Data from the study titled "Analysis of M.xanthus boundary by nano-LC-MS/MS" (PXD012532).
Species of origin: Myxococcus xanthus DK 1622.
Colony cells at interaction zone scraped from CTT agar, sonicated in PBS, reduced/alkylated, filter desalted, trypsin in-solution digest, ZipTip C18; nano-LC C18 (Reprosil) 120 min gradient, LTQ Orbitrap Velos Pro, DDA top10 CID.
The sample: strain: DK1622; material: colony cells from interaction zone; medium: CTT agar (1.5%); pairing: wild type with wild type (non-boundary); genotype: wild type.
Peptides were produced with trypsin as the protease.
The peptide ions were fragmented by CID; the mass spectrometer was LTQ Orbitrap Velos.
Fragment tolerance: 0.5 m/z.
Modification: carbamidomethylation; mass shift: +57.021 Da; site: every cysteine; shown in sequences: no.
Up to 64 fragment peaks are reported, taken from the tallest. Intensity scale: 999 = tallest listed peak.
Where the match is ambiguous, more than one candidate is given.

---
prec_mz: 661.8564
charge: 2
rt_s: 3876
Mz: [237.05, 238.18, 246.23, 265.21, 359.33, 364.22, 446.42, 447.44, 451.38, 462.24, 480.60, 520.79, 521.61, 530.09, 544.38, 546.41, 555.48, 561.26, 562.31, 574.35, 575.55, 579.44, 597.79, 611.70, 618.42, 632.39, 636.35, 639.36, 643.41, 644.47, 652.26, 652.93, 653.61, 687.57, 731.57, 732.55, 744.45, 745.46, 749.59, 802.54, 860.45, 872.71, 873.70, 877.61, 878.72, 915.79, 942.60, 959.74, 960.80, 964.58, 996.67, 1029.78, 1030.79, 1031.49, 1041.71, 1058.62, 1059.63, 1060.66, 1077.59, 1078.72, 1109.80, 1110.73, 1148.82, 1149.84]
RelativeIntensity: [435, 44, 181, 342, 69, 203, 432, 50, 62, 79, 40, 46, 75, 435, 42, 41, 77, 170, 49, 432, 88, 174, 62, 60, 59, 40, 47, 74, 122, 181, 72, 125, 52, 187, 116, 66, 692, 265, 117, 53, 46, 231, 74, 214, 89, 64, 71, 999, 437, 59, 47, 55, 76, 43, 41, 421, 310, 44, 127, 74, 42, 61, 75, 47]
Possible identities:
1. TYVSQGLQSIAR 0.99
PTMs: none | Molecular formula: C57H95N17O19 | Theoretical neutral mass: 1321.6990 Da | Explained intensity: 82% | Bond coverage: 10 of 11 | Species: Myxococcus xanthus | Measured neutral mass: 1321.698 Da | Residues the ladder does not order: T1-Y2
Marked peaks: 246.23 y2 | 359.33 y3 | 446.42 y4 | 574.35 y5 | 687.57 y6 | 744.45 y7 | 872.71 y8 | 959.74 y9 | 480.60 y9(2+) | 1058.62 y10 | 530.09 y10(2+) | 265.21 b2 | 364.22 b3 | 451.38 b4 | 579.44 b5 | 636.35 b6 | 749.59 b7 | 877.61 b8 | 964.58 b9 | 1077.59 b10 | 1148.82 b11 | 942.60 y9-17 | 1041.71 y10-17 | 561.26 b5-18 | 618.42 b6-18 | 731.57 b7-18 | 860.45 b8-17 | 237.05 a2 | 652.93 precursor-18(2+) | 447.44 y4 iso1 | 745.46 y7 iso1 | 873.70 y8 iso1 | 878.72 b8 iso1 | 960.80 y9 iso1 | 1059.63 y10 iso1 | 1078.72 b10 iso1 | 1149.84 b11 iso1